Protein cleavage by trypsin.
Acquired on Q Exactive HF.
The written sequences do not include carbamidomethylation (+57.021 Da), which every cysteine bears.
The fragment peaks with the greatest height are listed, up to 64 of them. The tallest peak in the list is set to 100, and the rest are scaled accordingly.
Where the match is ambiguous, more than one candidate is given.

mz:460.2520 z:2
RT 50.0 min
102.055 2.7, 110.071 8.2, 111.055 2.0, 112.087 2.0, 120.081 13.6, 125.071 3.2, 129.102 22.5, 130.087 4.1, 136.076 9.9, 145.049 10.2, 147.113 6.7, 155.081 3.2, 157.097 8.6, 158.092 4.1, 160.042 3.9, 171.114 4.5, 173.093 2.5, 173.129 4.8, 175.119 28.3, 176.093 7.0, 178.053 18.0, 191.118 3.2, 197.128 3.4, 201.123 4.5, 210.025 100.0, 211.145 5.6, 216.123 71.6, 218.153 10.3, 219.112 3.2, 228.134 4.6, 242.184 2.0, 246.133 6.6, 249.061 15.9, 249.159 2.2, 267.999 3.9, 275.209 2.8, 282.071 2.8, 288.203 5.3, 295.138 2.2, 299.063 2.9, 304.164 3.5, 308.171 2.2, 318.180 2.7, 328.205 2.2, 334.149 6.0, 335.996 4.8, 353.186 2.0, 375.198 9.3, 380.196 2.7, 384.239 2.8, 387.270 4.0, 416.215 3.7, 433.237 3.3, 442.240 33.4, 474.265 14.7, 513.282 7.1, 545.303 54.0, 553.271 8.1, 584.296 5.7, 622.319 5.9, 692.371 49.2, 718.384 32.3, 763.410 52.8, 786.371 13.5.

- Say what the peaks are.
  545.303  b6
763.410  y7
692.371  y6
175.119  y1
129.102  a2
474.265  y4
120.081  imm(F)
375.198  b4
157.097  b2
228.134  b3
158.092  y1-NH3
304.164  y2
102.055  imm(E)
318.180  internal VAF
112.087  imm(R-NH3)

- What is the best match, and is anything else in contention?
  1) GVAFAVAER (confident, 99%)

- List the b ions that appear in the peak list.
  b2, b3, b4 and b6.

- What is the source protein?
  Tyrosine specific protein phosphatases domain-containing protein (CHLRE_01g018100v5, A0A2K3E628), residues 171 to 179.

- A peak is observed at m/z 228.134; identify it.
  That's b3 at m/z 228.134, in other words the first 3 residues (GVA), charge 1+.

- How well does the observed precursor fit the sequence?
  The calculated m/z is 460.2534, so the error is -3.1 ppm.